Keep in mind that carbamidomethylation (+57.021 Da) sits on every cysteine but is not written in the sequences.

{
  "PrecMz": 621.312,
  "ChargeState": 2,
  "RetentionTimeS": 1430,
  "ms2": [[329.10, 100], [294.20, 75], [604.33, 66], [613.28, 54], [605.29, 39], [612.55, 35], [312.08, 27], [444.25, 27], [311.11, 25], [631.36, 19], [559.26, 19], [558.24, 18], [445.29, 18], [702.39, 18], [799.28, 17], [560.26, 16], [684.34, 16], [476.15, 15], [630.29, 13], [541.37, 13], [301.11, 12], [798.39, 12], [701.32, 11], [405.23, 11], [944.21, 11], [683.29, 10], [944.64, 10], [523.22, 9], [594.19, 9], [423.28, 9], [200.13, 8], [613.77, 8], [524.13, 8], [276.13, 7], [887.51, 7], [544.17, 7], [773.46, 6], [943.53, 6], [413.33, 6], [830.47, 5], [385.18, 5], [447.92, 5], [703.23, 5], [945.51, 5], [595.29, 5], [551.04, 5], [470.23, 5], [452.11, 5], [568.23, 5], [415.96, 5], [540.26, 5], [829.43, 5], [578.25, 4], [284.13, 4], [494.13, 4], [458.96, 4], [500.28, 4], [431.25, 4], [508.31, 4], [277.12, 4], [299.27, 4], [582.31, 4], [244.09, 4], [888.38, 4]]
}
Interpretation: GVAAGGGAAADPATR - 0.99
PTMs: none | Molecular formula: C50H84N18O19 | Explained intensity: 22% | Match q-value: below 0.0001 | Organism: Prymnesium parvum
Peak labels: 276.13 y2; 444.25 y4; 559.26 y5; 630.29 y6; 701.32 y7; 829.43 y9; 943.53 y11; 299.27 b4; 413.33 b6; 470.23 b7; 683.29 b10; 798.39 b11; 684.34 y7-NH3; 523.22 b8-H2O; 200.13 a3; 385.18 a6; 612.55 parent-H2O^2+

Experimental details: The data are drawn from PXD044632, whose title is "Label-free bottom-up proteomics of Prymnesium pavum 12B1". Source species: Prymnesium parvum. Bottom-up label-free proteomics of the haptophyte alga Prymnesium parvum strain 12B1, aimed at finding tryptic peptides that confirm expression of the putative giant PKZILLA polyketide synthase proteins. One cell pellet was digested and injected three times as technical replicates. Experimental condition: strain: 12B1; material: lyophilized cell pellet; extract: tryptic peptides (urea/SDS lysate). Protease: trypsin. Instrument: Orbitrap Fusion; fragmentation: CID. Fragments were measured at unit resolution, so match them within 0.5 m/z.